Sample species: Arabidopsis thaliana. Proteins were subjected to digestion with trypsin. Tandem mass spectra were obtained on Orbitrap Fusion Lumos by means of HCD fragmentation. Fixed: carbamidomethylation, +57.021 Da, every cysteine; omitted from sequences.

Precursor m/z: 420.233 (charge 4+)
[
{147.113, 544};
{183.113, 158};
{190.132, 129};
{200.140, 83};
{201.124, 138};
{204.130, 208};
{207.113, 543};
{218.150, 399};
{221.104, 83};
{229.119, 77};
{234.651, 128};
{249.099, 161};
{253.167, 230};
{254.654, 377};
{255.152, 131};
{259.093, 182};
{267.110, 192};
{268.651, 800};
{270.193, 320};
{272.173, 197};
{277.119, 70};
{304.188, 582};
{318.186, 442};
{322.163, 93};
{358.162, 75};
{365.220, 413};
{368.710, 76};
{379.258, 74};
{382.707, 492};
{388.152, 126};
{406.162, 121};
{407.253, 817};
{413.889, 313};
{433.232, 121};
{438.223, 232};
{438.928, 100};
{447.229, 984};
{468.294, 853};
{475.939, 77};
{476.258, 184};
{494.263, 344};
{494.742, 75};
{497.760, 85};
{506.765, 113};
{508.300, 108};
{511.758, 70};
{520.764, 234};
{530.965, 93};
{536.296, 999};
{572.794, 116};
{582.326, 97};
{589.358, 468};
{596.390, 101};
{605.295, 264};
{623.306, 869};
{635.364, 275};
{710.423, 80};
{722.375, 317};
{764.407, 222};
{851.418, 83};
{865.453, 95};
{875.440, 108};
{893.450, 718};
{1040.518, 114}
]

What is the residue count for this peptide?
Residue count: 14.

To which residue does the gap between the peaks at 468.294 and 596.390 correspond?
The match is lysine (K): gap 128.096, residue mass 128.095.

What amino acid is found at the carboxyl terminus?
Arginine [R].

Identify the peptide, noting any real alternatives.
- SFEHPKNELKPVPR, confident, 99%

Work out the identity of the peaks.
{"207.113": "a_2", "234.651": "y_4^2", "272.173": "y_2", "438.928": "y_11^3", "468.294": "y_4", "530.965": "y_13^3", "589.358": "y_10^2", "596.390": "y_5"}
Apparently also in the isolation window: LRHEVEEFAK (3+, m/z 419.89): y_1 147.113, y_2 218.150, b_2 270.193, y_3 365.220, b_3 407.253, y_4 494.263, b_4 536.296, y_5 623.306, b_5 635.364, y_6 722.375, b_6 764.407, y_7 851.418, b_7 893.450, b_8 1040.518